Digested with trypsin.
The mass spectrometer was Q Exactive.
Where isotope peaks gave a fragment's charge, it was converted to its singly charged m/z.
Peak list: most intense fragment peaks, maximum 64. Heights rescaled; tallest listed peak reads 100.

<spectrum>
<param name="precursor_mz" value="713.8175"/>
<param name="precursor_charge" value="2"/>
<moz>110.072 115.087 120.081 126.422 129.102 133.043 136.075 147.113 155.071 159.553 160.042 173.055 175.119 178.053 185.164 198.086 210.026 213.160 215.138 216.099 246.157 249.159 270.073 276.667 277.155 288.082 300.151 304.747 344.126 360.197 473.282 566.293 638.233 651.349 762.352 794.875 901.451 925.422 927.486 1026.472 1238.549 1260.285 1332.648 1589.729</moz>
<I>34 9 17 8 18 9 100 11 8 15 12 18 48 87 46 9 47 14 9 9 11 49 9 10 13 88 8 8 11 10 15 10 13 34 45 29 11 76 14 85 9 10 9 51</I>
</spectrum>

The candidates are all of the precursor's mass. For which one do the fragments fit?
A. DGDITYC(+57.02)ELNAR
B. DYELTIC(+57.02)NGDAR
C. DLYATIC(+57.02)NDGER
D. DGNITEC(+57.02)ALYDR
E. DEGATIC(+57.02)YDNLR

Candidate A: DGDITYC(+57.02)ELNAR.

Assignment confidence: firm
Peak assignments:
136.075: imm(Y)
288.082: b3+
1026.472: y8+
925.422: y7+
175.119: y1+
762.352: y6+
173.055: b2+
473.282: y4+
246.157: y2+
360.197: y3+
133.043: imm(C(cam))
215.138: internal-IT
270.073: b3-H2O+